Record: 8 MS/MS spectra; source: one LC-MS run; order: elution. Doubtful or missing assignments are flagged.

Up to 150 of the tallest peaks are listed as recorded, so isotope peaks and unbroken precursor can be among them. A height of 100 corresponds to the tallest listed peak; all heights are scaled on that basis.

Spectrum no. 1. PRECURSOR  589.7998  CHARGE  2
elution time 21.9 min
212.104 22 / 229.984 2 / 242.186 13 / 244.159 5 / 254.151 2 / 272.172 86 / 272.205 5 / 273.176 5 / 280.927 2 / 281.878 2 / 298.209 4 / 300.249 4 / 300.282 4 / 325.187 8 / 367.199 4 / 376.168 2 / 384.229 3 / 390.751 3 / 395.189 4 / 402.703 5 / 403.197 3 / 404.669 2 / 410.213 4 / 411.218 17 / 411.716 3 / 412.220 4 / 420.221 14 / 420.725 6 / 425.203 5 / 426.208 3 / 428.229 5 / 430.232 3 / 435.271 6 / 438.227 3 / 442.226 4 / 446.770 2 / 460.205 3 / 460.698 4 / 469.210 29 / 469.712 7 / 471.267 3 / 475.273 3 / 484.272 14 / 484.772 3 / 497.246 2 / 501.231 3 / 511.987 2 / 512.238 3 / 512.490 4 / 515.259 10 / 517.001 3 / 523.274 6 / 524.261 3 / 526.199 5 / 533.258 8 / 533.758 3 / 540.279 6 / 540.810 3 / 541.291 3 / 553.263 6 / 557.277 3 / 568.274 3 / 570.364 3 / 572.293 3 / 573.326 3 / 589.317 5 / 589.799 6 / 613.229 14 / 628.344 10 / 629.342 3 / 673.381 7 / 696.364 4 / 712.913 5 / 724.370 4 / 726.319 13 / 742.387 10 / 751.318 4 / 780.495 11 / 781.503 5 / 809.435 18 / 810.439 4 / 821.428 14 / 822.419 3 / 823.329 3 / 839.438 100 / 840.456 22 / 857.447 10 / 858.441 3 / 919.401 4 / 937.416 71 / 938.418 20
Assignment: IKPNLSSS(ph)PR 0.95
Explained peaks: 272.17 y2 +PR, 526.20 y4 +SS(ph), 613.23 y5 +S, 726.32 y6 +L, 937.42 y8 +PN, 469.21 y8²⁺, 533.26 y9²⁺ +K, 242.19 b2 +IK, 428.23 y4-H3PO4, 515.26 y5-H3PO4, 628.34 y6-H3PO4, 742.39 y7-H3PO4, 823.33 y7-NH3, 839.44 y8-H3PO4, 919.40 y8-H2O, 420.22 y8-H3PO4²⁺, 460.21 y8-H2O²⁺, 460.70 y8-NH3²⁺, 484.27 y9-H3PO4²⁺, 435.27 b4-H2O, 540.81 parent-H3PO4²⁺, 589.80 parent²⁺, 212.10 int PN, 325.19 int PNL, 412.22 int PNLS, 273.18 y2 13C, 420.73 y8-H3PO4²⁺ 13C, 469.71 y8²⁺ 13C, 484.77 y9-H3PO4²⁺ 13C, 533.76 y9²⁺ 13C, 629.34 y6-H3PO4 13C, 938.42 y8 13C

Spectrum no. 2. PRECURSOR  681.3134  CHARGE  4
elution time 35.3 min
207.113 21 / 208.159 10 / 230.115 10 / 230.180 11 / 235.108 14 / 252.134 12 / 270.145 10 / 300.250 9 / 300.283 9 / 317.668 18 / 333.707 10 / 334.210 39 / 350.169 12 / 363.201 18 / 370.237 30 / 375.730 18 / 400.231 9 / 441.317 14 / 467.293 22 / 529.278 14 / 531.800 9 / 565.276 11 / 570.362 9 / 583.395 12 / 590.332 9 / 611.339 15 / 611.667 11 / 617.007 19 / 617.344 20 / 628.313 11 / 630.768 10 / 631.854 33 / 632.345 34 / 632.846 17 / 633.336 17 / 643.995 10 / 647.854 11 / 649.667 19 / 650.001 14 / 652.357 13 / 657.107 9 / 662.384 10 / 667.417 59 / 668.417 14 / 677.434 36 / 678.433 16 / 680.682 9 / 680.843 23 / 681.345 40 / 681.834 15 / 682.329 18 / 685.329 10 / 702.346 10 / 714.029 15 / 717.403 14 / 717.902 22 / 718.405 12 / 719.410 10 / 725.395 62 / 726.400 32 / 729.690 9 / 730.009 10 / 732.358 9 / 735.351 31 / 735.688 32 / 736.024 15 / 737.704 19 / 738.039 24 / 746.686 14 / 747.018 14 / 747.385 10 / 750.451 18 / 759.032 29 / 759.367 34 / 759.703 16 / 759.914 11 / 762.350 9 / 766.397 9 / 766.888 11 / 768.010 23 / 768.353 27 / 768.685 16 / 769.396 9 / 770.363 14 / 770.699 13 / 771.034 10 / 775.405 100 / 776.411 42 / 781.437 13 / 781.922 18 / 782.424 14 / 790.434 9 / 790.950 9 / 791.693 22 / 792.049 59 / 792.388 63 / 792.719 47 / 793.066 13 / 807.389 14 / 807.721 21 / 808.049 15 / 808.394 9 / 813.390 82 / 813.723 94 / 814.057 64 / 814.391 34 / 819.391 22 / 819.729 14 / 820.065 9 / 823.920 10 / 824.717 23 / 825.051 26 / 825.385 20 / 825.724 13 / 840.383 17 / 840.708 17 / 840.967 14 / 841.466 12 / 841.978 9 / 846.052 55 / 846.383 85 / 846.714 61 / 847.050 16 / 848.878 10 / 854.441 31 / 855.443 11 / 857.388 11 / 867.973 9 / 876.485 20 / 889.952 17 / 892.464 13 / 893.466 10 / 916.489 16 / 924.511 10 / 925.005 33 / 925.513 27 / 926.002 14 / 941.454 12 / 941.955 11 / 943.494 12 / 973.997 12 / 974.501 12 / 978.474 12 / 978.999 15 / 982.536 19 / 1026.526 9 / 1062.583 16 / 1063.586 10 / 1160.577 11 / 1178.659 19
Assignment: SVYATM(ox)GDHENRS(ph)PVKEPVEQPR 0.98
Explained peaks: 400.23 y3 +QPR, 529.28 y4 +E, 725.40 y6 +PV, 363.20 y6²⁺, 854.44 y7 +E, 982.54 y8 +K, 1178.66 y10 +PV, 941.45 y15²⁺, 685.33 y17³⁺ +GD, 768.01 y19³⁺ +TM(ox), 791.69 y20³⁺ +A, 846.05 y21³⁺ +Y, 350.17 b3 +SVY, 892.46 y15-H3PO4²⁺, 978.47 y17-H3PO4²⁺, 726.40 y6 13C, 846.38 y21³⁺ 13C, 846.71 y21³⁺ 13C2, 847.05 y21³⁺ 13C3, 855.44 y7 13C, 941.96 y15²⁺ 13C

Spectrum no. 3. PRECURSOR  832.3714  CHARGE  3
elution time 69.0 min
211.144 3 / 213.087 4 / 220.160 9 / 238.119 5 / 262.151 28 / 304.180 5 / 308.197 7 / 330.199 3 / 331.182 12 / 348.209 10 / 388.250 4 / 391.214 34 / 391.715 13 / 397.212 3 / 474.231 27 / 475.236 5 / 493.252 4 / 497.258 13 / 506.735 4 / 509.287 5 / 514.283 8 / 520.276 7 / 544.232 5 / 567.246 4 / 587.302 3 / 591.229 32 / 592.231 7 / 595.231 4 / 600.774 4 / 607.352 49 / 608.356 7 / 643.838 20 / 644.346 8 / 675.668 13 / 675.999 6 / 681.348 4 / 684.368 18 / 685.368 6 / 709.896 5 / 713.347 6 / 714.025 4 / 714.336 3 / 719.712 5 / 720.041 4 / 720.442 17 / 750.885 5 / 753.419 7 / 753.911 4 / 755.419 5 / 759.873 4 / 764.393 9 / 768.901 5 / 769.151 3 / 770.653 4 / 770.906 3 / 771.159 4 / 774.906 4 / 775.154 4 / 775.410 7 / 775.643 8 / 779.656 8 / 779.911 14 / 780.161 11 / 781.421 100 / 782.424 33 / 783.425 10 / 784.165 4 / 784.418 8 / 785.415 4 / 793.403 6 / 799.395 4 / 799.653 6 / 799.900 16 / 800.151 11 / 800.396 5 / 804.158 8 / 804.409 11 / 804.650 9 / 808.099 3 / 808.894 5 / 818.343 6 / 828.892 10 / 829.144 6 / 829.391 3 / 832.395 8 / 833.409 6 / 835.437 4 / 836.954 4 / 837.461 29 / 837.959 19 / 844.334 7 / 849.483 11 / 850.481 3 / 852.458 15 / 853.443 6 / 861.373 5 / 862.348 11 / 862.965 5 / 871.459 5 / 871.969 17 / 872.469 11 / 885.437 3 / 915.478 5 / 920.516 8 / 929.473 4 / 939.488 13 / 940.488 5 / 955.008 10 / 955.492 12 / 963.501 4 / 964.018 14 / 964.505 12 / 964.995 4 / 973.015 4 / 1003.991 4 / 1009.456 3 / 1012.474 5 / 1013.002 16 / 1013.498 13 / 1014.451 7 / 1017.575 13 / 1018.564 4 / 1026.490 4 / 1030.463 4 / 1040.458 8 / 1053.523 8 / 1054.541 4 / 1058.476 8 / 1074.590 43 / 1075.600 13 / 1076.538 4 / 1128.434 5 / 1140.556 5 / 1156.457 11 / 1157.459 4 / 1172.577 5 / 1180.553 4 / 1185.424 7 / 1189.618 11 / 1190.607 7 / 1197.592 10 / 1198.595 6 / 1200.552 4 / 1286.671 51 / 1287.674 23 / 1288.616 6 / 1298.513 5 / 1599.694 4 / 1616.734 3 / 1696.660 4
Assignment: S(ph)RS(ph)PTPPSSAGLGSNSAPPIPDSR 0.30 / SRS(ph)PT(ph)PPSSAGLGSNSAPPIPDSR 0.30 / S(ph)RSPT(ph)PPSSAGLGSNSAPPIPDSR 0.20 / SRS(ph)PTPPSS(ph)AGLGSNSAPPIPDSR 0.05
Explained peaks, assuming the first: 262.15 y2 +SR, 474.23 y4 +PD, 684.37 y6 +PI, 781.42 y7 +P, 391.21 y7²⁺, 852.46 y8 +A, 939.49 y9 +S, 1053.52 y10 +N, 1140.56 y11 +S, 1197.59 y12 +G, 1185.42 b11, 1298.51 b12 +L, 764.39 y7-NH3, 835.44 y8-NH3, 1180.55 y12-NH3, 591.23 b5-H3PO4, 544.23 b11-H3PO4²⁺, 1200.55 b12-H3PO4, 600.77 b12-H3PO4²⁺, 1696.66 b17-H2O, 308.20 int PPI, 520.28 int PPIPD, 391.72 y7²⁺ 13C, 475.24 y4 13C, 592.23 b5-H3PO4 13C, 685.37 y6 13C, 782.42 y7 13C, 783.43 y7 13C2, 940.49 y9 13C, 1198.60 y12 13C

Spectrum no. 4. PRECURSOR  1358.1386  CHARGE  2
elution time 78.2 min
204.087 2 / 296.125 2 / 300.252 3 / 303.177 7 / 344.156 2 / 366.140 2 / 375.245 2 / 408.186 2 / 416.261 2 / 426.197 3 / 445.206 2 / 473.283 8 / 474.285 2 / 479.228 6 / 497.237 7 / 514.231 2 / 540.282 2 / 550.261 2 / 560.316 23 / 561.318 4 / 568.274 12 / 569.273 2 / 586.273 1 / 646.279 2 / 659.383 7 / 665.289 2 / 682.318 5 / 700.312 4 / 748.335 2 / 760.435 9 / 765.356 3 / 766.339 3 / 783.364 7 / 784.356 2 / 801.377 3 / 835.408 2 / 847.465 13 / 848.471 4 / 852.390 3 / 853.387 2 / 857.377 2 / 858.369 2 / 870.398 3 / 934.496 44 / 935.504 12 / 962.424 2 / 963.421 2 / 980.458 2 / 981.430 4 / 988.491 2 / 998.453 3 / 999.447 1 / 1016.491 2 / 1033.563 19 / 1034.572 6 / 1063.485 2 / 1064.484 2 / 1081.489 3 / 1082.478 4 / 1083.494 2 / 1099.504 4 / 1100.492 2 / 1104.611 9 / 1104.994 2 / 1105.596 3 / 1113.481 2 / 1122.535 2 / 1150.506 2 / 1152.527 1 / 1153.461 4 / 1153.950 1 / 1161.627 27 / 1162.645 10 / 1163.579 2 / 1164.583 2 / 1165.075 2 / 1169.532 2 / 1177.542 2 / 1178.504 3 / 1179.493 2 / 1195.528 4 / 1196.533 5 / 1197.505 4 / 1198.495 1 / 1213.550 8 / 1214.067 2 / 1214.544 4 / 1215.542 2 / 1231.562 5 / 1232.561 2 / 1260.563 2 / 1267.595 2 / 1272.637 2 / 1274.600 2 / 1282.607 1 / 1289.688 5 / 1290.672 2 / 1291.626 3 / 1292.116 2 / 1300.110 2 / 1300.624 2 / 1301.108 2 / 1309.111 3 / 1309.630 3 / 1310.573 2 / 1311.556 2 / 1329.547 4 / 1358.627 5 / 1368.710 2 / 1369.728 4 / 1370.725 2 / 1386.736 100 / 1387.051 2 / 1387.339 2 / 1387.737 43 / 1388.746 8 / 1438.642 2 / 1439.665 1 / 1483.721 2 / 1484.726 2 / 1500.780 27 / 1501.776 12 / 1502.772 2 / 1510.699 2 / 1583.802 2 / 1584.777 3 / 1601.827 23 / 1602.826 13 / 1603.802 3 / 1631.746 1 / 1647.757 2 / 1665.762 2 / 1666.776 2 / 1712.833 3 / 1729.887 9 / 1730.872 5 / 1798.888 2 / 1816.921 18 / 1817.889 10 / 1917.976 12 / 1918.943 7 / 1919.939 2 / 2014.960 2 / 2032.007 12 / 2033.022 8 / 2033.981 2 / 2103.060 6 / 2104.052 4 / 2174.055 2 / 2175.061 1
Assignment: SSSLS(ph)AANTSQTNPQGAVSSTVSGLQR 0.45 / SSS(ph)LSAANTSQTNPQGAVSSTVSGLQR 0.25 / S(ph)SSLSAANTSQTNPQGAVSSTVSGLQR 0.15 / SS(ph)SLSAANTSQTNPQGAVSSTVSGLQR 0.15
Explained peaks, assuming the first: 303.18 y2 +QR, 416.26 y3 +L, 473.28 y4 +G, 560.32 y5 +S, 659.38 y6 +V, 760.44 y7 +T, 847.47 y8 +S, 934.50 y9 +S, 1033.56 y10 +V, 1104.61 y11 +A, 1161.63 y12 +G, 1289.69 y13 +Q, 1386.74 y14 +P, 1500.78 y15 +N, 1601.83 y16 +T, 1729.89 y17 +Q, 1816.92 y18 +S, 1917.98 y19 +T, 2032.01 y20 +N, 2103.06 y21 +A, 2174.06 y22 +A, 1329.55 b13, 1368.71 y14-H2O, 1369.73 y14-NH3, 1583.80 y16-H2O, 1798.89 y18-H2O, 2014.96 y20-NH3, 801.38 b9-H3PO4, 1231.56 b13-H3PO4, 344.16 int QTN, 540.28 int PQGAVS, 474.29 y4 13C, 561.32 y5 13C, 848.47 y8 13C, 935.50 y9 13C, 1034.57 y10 13C, 1232.56 b13-H3PO4 13C, 1370.73 y14-NH3 13C, 1387.74 y14 13C, 1388.75 y14 13C2, 1501.78 y15 13C, 1502.77 y15 13C2, 1602.83 y16 13C, 2033.02 y20 13C, 2104.05 y21 13C, 2175.06 y22 13C

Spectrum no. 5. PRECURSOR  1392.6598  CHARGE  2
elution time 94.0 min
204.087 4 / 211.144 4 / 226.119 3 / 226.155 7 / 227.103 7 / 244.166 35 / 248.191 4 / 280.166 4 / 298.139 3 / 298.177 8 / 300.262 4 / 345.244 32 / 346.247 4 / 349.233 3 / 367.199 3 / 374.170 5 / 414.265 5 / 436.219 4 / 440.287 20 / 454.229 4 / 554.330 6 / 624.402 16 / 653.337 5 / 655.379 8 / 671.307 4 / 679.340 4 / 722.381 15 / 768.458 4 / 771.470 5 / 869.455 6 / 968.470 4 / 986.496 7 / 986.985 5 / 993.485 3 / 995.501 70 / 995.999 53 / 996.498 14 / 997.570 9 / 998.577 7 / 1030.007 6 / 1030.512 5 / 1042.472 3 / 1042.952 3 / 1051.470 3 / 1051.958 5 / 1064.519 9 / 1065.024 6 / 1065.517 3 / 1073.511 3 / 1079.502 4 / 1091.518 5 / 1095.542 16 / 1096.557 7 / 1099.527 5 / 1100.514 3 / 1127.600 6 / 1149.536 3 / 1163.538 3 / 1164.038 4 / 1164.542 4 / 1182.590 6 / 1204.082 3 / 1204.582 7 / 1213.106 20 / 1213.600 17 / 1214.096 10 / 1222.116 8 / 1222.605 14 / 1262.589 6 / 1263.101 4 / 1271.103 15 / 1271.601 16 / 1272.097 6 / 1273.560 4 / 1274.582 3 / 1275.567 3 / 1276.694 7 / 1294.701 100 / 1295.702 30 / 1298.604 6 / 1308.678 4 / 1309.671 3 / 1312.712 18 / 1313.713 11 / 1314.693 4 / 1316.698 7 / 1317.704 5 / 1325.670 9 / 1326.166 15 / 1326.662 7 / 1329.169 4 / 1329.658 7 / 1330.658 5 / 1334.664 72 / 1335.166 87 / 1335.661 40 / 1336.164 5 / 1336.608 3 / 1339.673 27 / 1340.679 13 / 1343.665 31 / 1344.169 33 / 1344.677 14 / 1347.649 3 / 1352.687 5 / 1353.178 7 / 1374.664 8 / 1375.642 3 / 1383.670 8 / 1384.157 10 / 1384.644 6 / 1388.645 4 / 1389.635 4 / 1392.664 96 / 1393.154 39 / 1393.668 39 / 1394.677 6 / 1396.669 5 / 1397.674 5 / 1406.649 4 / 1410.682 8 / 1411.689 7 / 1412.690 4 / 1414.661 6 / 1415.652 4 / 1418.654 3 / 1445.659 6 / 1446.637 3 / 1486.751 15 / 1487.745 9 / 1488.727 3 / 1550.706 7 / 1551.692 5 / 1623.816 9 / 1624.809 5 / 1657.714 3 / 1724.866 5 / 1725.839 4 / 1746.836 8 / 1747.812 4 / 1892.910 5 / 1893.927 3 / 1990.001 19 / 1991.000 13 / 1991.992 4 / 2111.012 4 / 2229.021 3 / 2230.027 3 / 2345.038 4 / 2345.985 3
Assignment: GSVPLSSS(ph)PPATHFPDETEITNPVPK 0.95
Explained peaks: 244.17 y2 +PK, 440.29 y4 +PV, 554.33 y5 +N, 655.38 y6 +T, 768.46 y7 +I, 1127.60 y10 +ETE, 1339.67 y12 +PD, 1486.75 y13 +F, 1623.82 y14 +H, 1724.87 y15 +T, 1892.91 y17 +PA, 1990.00 y18 +P, 995.50 y18²⁺, 1298.60 b13, 1445.66 b14 +F, 1657.71 b16 +PD, 2345.04 b22, 1271.10 b24²⁺ +PV, 226.16 y2-H2O, 986.50 y18-H2O²⁺, 986.99 y18-NH3²⁺, 1030.01 y19-H3PO4²⁺, 1073.51 y20-H3PO4²⁺, 226.12 b3-H2O, 1042.47 b11-H2O, 1347.65 b14-H3PO4, 1222.12 b24-H3PO4²⁺, 1262.59 b24-NH3²⁺, 1343.67 parent-H3PO4²⁺, 1383.67 parent-H2O²⁺, 1392.66 parent²⁺, 280.17 int PLS-H2O, 298.18 int PLS, 367.20 int PPAT, 996.00 y18²⁺ 13C, 996.50 y18²⁺ 13C2, 1030.51 y19-H3PO4²⁺ 13C, 1263.10 b24-NH3²⁺ 13C, 1271.60 b24²⁺ 13C, 1272.10 b24²⁺ 13C2, 1340.68 y12 13C, 1344.17 parent-H3PO4²⁺ 13C, 1344.68 parent-H3PO4²⁺ 13C2, 1487.75 y13 13C, 1624.81 y14 13C, 1893.93 y17 13C, 1991.00 y18 13C, 1991.99 y18 13C2

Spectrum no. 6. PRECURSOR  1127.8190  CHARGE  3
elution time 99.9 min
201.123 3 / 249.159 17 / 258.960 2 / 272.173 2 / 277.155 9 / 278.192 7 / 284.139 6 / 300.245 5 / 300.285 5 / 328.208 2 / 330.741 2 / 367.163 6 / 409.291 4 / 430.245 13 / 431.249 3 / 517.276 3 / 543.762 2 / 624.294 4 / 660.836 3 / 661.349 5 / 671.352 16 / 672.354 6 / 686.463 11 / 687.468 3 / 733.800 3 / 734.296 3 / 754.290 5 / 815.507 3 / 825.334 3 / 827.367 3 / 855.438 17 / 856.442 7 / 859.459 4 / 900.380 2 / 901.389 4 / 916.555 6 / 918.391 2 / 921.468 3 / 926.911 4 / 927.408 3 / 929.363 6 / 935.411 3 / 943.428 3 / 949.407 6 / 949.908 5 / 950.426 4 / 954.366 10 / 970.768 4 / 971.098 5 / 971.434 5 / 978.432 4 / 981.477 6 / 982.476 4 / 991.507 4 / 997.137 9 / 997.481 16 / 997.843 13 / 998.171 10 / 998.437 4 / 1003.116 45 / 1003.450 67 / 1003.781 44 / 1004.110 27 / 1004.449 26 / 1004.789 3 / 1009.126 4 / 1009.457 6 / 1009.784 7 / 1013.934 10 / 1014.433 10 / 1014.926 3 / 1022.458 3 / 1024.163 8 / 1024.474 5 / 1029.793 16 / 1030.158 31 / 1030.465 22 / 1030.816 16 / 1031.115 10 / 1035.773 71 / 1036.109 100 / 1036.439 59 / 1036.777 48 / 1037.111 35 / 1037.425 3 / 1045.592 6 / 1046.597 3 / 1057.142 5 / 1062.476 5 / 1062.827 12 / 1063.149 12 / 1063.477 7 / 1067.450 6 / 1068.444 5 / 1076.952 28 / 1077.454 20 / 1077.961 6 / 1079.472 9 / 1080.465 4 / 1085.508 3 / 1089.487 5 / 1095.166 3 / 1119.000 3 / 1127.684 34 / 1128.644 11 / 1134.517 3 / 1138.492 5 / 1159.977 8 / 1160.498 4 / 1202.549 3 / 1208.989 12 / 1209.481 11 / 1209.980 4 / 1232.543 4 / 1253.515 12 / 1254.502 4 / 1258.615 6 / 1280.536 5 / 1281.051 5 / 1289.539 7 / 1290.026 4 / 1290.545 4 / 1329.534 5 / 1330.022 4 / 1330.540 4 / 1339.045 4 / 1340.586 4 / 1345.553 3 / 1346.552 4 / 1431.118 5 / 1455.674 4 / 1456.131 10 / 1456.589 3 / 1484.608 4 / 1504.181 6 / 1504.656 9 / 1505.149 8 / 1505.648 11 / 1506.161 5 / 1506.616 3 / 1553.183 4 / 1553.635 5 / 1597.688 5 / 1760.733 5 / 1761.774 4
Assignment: LYPPGDEEEAELADSSGLYHEGS(ph)PSPGSPWK 0.85
Explained peaks: 430.25 y3 +PWK, 517.28 y4 +S, 671.35 y6 +PG, 855.44 y8 +PS, 1079.47 y10 +GS(ph), 1345.55 y12 +HE, 926.91 y17²⁺, 1456.13 y27²⁺, 1504.66 y28²⁺ +P, 1553.18 y29²⁺ +P, 1035.77 y29³⁺, 277.16 b2 +LY, 901.39 b8, 1760.73 b17, 981.48 y10-H3PO4, 624.29 y12-H3PO4²⁺, 918.39 y17-NH3²⁺, 935.41 y18-H3PO4²⁺, 1067.45 y20-H2O²⁺, 1232.54 y23-NH3²⁺, 1504.18 y29-H3PO4²⁺, 249.16 a2, 1095.17 parent-H3PO4³⁺, 431.25 y3 13C, 672.35 y6 13C, 856.44 y8 13C, 927.41 y17²⁺ 13C, 982.48 y10-H3PO4 13C, 1036.11 y29³⁺ 13C, 1036.44 y29³⁺ 13C2, 1036.78 y29³⁺ 13C3, 1346.55 y12 13C, 1505.15 y28²⁺ 13C, 1505.65 y28²⁺ 13C2, 1506.16 y28²⁺ 13C3

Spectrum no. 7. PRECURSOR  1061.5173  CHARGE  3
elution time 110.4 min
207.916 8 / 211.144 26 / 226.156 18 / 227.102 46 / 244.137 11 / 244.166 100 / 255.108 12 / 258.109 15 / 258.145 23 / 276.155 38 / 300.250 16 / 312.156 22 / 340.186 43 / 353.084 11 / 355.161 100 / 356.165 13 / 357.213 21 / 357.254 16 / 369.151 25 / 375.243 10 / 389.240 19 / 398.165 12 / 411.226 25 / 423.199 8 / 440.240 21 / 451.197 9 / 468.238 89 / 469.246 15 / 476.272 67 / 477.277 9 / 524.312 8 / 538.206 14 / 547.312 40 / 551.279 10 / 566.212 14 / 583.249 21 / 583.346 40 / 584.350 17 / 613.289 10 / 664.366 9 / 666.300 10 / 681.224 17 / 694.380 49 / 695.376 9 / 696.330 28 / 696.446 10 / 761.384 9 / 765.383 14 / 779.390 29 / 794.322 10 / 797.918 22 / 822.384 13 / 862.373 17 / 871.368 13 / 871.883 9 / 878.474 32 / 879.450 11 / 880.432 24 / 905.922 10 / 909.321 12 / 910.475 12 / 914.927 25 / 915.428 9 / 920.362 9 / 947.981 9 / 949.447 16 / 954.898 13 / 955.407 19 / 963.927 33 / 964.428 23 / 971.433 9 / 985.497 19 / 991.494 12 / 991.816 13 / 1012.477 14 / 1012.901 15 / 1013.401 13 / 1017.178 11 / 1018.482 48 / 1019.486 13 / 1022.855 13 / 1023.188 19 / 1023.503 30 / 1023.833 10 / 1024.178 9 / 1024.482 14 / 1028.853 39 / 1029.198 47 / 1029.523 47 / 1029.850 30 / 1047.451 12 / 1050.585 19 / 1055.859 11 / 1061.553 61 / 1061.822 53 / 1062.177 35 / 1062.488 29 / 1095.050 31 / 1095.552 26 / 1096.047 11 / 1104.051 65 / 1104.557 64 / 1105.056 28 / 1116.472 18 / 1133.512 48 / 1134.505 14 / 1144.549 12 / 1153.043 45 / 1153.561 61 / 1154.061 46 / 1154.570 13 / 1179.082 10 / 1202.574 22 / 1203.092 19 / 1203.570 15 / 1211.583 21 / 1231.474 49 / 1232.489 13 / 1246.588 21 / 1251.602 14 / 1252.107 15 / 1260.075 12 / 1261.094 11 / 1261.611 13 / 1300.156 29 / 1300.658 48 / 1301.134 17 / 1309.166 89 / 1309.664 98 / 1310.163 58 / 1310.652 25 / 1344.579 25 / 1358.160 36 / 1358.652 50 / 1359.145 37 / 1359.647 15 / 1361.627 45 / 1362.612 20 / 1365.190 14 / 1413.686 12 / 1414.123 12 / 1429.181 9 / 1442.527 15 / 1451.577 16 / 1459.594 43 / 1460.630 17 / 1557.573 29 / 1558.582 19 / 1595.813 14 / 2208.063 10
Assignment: LPEQPVDVPSEIADS(ph)SMTRPQELPELPK 0.40 / LPEQPVDVPSEIADSS(ph)MTRPQELPELPK 0.35 / LPEQPVDVPSEIADSSMT(ph)RPQELPELPK 0.10
Explained peaks, assuming the first: 244.17 y2 +PK, 357.25 y3 +L, 583.35 y5 +PE, 1050.59 y9, 2208.06 y19, 1153.04 y20²⁺ +P, 1202.57 y21²⁺ +V, 1260.08 y22²⁺ +D, 1358.16 y24²⁺ +PV, 211.14 b2 +LP, 340.19 b3 +E, 468.24 b4 +Q, 664.37 b6 +PV, 779.39 b7 +D, 878.47 b8 +V, 226.16 y2-H2O, 797.92 y14-H3PO4²⁺, 1104.05 y20-H3PO4²⁺, 1144.55 y20-NH3²⁺, 1301.13 y23-NH3²⁺, 1309.17 y24-H3PO4²⁺, 1413.69 y25-NH3²⁺, 761.38 b7-H2O, 1251.60 b23-H3PO4²⁺, 1300.16 b24-H3PO4²⁺, 1028.85 parent-H3PO4³⁺, 1055.86 parent-NH3³⁺, 312.16 int PVD, 355.16 int PEQ, 411.23 int PVDV, 551.28 int PEQPV, 356.17 int PEQ 13C, 469.25 b4 13C, 584.35 y5 13C, 1104.56 y20-H3PO4²⁺ 13C, 1105.06 y20-H3PO4²⁺ 13C2, 1252.11 b23-H3PO4²⁺ 13C, 1300.66 b24-H3PO4²⁺ 13C, 1309.66 y24-H3PO4²⁺ 13C, 1310.16 y24-H3PO4²⁺ 13C2, 1358.65 y24²⁺ 13C, 1359.15 y24²⁺ 13C2, 1359.65 y24²⁺ 13C3

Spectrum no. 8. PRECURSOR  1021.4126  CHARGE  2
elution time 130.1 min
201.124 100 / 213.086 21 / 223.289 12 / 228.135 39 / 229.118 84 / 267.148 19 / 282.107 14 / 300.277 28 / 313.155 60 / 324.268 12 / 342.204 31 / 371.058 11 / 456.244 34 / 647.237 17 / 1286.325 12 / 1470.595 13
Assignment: DILNPDSSMETS(ph)PDFFF 0.70 / DILNPDSSMET(ph)SPDFFF 0.05 / DILNPDSS(ph)METSPDFFF 0.05 / DILNPDS(ph)SMETSPDFFF 0.05
Explained peaks, assuming the first: 313.16 y2 +FF, 229.12 b2 +DI, 342.20 b3 +L, 456.24 b4 +N, 201.12 a2, 213.09 int PD, 228.14 int LN, 647.24 int PDSSME

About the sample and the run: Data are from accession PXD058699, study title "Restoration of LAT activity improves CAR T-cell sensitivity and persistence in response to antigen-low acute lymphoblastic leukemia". This one is from Homo sapiens. Conditions of this sample: strain: Jurkat (CD22BBz CAR clone) co-incubated with NALM6; material: cells; time: 15 min co-incubation; extract: phosphopeptides (TiO2 and Fe-NTA enrichment); fraction: high pH fraction 5. Proteins were cut into peptides with trypsin. Note that the data were acquired on Q Exactive HF-X with HCD fragmentation.